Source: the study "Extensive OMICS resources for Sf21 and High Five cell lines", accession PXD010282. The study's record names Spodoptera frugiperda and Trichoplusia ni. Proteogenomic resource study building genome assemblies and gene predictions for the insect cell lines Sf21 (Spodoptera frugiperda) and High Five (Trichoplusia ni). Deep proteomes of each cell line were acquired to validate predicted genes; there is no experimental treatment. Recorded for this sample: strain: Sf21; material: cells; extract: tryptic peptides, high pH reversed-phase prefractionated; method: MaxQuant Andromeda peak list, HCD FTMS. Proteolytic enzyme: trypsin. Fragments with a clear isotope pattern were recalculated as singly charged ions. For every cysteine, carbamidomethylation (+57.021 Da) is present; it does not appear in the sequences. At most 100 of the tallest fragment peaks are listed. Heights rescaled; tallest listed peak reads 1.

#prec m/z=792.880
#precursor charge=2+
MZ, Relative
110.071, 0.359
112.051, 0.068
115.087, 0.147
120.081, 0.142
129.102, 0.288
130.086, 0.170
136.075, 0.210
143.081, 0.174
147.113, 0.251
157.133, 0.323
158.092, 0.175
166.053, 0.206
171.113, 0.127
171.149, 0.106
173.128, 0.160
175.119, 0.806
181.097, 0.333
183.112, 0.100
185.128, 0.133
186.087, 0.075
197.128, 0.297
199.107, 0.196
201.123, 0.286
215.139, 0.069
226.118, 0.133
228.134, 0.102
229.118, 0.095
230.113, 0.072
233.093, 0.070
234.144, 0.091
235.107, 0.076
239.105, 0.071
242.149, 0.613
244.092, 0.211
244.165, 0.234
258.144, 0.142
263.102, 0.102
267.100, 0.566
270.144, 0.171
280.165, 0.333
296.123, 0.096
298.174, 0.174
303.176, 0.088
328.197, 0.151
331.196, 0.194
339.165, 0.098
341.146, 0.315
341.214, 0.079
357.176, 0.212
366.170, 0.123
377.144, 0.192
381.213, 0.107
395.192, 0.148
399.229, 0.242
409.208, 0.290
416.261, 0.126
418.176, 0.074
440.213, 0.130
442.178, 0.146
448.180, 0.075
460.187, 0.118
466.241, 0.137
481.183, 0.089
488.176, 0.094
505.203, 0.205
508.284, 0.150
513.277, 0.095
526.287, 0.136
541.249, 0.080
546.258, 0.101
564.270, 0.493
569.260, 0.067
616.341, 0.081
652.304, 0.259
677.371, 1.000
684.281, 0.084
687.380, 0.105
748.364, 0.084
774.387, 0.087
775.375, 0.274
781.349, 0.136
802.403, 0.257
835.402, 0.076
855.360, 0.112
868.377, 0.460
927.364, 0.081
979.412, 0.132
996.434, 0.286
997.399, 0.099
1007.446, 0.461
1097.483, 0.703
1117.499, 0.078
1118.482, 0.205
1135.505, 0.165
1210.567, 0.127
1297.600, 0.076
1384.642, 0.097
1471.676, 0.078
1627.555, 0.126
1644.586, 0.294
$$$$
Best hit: ISSSLTQSEGEYQR, 99%
Molecular formula: C65H105N19O27
Calculated mass: 1583.7427 Da
Explained intensity: 25%
Order taken from the database: G10-E11
Marked peaks:
- 136.075: immonium Y
- 158.092: y1-NH3+
- 173.128: a2+
- 175.119: y1+
- 183.112: b2-H2O+
- 201.123: b2+
- 270.144: b3-H2O+
- 303.176: y2+
- 357.176: b4-H2O+
- 466.241: y3+
- 652.304: y5+
- 781.349: y6+
- 868.377: y7+
- 979.412: y8-NH3+
- 996.434: y8+
- 1097.483: y9+
- 1210.567: y10+
- 1297.600: y11+
- 1384.642: y12+
- 1471.676: y13+